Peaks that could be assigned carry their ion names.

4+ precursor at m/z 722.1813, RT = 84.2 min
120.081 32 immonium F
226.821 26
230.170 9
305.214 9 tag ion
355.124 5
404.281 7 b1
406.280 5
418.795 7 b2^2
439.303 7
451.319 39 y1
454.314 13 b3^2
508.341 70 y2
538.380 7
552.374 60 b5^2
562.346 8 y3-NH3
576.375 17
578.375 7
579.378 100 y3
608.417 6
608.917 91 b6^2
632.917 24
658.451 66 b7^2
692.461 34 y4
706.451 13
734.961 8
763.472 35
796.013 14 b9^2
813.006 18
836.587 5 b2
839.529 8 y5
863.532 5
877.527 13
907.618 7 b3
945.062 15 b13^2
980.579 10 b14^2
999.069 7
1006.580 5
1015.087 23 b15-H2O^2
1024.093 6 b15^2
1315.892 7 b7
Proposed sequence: [TMTpro]-VK[TMTpro]APVIVQFSN[Ammonia-loss]GGASFIAGK[TMTpro], 70%; other, 30%
Measured neutral mass: 2884.696 Da

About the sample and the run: Enzyme used for proteolysis: trypsin. The peptides were measured on Orbitrap Fusion Lumos.